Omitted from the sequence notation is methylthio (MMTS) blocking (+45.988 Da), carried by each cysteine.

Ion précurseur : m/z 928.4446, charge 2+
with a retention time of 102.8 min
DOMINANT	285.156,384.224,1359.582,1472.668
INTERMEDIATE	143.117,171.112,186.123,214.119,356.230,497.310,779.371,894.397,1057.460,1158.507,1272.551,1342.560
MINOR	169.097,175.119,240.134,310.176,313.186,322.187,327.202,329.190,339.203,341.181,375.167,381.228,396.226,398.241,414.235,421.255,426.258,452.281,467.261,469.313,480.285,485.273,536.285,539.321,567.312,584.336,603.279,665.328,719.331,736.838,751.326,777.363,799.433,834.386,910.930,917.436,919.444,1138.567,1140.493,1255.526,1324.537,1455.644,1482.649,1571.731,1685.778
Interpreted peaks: a2 143.117, b2 171.112, y1 175.119, int VN-28 186.123, int VN 214.119, b3 285.156, int VNV 313.186, y2 322.187, int NVL 327.202, a4 356.230, b4 384.224, int NVLS 414.235, y3 421.255, a5 469.313, b5-17 480.285, b5 497.310, y4 536.285, b6-17 567.312, b6 584.336, y5 665.328, y12^2 736.838, y13-18^2 777.363, y6 779.371, b8 799.433, y14-18^2 834.386, y7 894.397, precursor-18^2 919.444, y8 1057.460, y9-18 1140.493, y9 1158.507, y10-17 1255.526, y10 1272.551, y11-17 1342.560, y11 1359.582, y12-17 1455.644, y12 1472.668, y13 1571.731, y14 1685.778
Proposed peptides:
1) AVNVLSNTYDNEDVFR, probability 0.99
Intensity explained: 91% | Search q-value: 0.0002 | Measured neutral mass: 1854.875 Da | Specificity: one end was not made by the enzyme | Residues the ladder does not order: A1-V2

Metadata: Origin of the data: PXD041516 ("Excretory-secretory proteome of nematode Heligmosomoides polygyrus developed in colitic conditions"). In terms of species, the sample is from Heligmosomoides polygyrus bakeri. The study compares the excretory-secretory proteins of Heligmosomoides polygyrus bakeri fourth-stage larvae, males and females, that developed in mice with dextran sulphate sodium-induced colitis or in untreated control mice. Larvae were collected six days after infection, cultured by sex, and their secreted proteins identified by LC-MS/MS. The digestion used trypsin. The instrument used was LTQ Orbitrap Elite.